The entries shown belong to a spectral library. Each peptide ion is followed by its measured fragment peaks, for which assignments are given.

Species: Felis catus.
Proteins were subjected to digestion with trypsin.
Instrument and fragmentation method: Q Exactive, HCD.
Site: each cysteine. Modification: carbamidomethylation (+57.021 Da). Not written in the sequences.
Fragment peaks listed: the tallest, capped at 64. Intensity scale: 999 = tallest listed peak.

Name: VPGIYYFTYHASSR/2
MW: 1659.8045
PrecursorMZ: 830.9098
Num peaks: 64
107.607 32
110.072 34 imm(H)
120.081 61 imm(F)
125.726 29
127.086 53 internal-PG-CO
129.102 95
136.076 275 imm(Y)
143.118 62
143.845 58
155.082 711 internal-PG
169.134 332 a_2+
175.119 141 y_1+
178.053 36
197.129 235 b_2+
226.950 29
236.139 32 b_3-H2O+
240.171 271
246.155 28
249.159 54 internal-IY-CO
254.150 647 b_3+
262.150 36 y_2+
268.136 29
268.166 806 internal-PGI
277.154 68 internal-IY
297.120 75
299.138 78 internal-YY-CO
315.130 29
318.146 30
327.135 82 internal-YY
334.175 73 internal-GIY
339.239 685 a_4+
349.184 143 y_3+
367.235 252 b_4+
395.193 30
403.235 268
420.221 203 y_4+
431.229 350 internal-PGIY
502.302 164 a_5+
530.298 109 b_5+
557.281 288 y_5+
566.301 136
594.297 124 internal-PGIYY
647.796 138 y_10++
665.367 34
704.839 60
720.346 264 y_6+
721.340 86
732.844 74 y_12++
741.361 90 internal-PGIYYF
772.364 63 y_13-H2O++
772.872 71 y_13-H2O++ M+1
781.375 646 y_13++
821.391 472 y_7+
956.512 228
968.457 725 y_8+
1114.514 33
1131.282 29
1131.522 781 y_9+
1214.571 31
1277.553 64 y_10-NH3+
1294.585 999 y_10+
1407.660 57 y_11+
1464.699 301 y_12+
1562.730 33
Estimated probability: 0.99

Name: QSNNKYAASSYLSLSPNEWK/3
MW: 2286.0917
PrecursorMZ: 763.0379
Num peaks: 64
106.721 38
129.102 90 y_1-H2O+
136.076 999 imm(Y)
147.113 71 y_1+
159.092 44 imm(W)
173.128 103 internal-LS-CO
185.092 46 internal-SP
201.123 98 internal-LS
210.026 61
212.103 84 internal-PN
216.098 58 b_2+
223.107 81 y_3-NH3++
235.107 37 internal-YA
249.160 70
251.101 62 internal-SY
320.124 48
333.192 219 y_2+
341.145 174 internal-PNE
346.175 41
428.178 107 internal-SPNE
430.700 43 b_8-NH3++
444.225 43 y_3-H2O+
462.242 54
473.717 42 b_9-H2O++
474.219 46 b_9-NH3++
499.226 68
499.721 60
508.234 151
517.238 158 b_10-H2O++
526.243 54 b_10++
527.220 56 internal-PNEW
555.255 52 b_5-NH3+
576.272 70 y_4+
584.771 36
585.276 48
586.266 38
589.765 52
590.258 44
594.282 45
598.769 73 b_11-H2O++
614.256 46
628.293 36
647.308 41
655.321 76 y_5-H2O+
656.310 42 y_5-NH3+
673.330 560 y_5+
698.828 38 b_13-H2O++
699.326 48 b_13-NH3++
718.314 53 b_6-NH3+
742.352 59 y_6-H2O+
760.362 547 y_6+
789.353 55 b_7-NH3+
806.375 41 b_7+
860.392 53 b_8-NH3+
873.445 228 y_7+
877.406 49 b_8+
942.470 46 y_8-H2O+
960.477 654 y_8+
1016.453 48
1033.471 73 b_10-H2O+
1051.481 85 b_10+
1073.562 220 y_9+
1214.549 50 b_11+
1236.609 37 y_10+
Estimated probability: 0.99

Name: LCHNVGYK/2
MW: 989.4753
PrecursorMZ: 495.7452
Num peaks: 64
110.072 435 imm(H)
129.102 593 y_1-H2O+
130.086 370 y_1-NH3+
131.118 649
133.043 49 imm(C(cam))
136.076 322 imm(Y)
147.113 691 y_1+
157.134 235
158.965 50
227.332 46
235.083 42
246.127 164 a_2+
252.109 228 internal-HN
257.095 160
261.030 119
274.121 271 b_2+
279.036 52
298.096 126 internal-CH
303.859 44
306.939 40
310.176 69 y_2+
320.170 42
333.011 164
333.168 74
351.177 141 internal-HNV
353.862 67
359.186 549 y_6++
360.914 437
367.197 273 y_3+
371.872 174
378.881 246
378.928 475
382.926 57
383.855 75
383.926 58
396.897 287
399.906 39
401.868 212
408.199 71 internal-HNVG
411.183 54 b_3+
417.881 45
430.199 165
430.696 150
431.187 59
439.202 761 y_7++
454.900 217
466.267 186 y_4+
468.266 52
471.826 68
472.911 205
477.844 151
478.226 173
487.225 40 prec-NH3++
490.883 301
525.224 65 b_4+
571.260 188
580.313 392 y_5+
581.309 125
589.274 46
681.311 58 b_6+
699.352 65
717.366 999 y_6+
731.291 79
877.398 228 y_7+
Estimated probability: 0.99

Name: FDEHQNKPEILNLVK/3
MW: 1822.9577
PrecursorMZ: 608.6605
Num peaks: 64
110.072 525 imm(H)
120.081 999 imm(F)
129.102 904 y_1-H2O+
130.086 521 y_1-NH3+
136.076 530
147.113 760 y_1+
175.119 167
199.108 103
199.181 209
207.113 130
217.097 109
225.043 92
225.098 93
227.102 234
227.176 104
228.134 86
235.107 167 a_2+
239.094 120
246.179 134 y_2+
249.159 88
263.103 211 b_2+
267.109 91
276.168 100
310.150 119
320.135 96
338.146 398
340.186 101 internal-PEI
355.069 114
387.198 102
451.231 230
463.290 362 y_8++
478.279 126 y_12+++
508.291 120
515.292 126
521.292 89 y_13+++
529.205 99 b_4+
550.295 101
551.301 103
552.290 89
569.764 88
572.767 115
578.770 464
587.774 914
594.780 96
600.782 316
602.984 92 prec-NH3+++
639.875 103 y_11-NH3++
657.263 102 b_5+
665.362 114
666.364 120
699.474 121 y_6+
716.912 110 y_12++
725.346 147
733.355 106 b_12++
733.864 130
764.429 190
765.433 313
771.307 102 b_6+
790.397 102
814.367 93
828.512 103 y_7+
878.516 226
899.396 100 b_7+
925.572 372 y_8+
Estimated probability: 0.99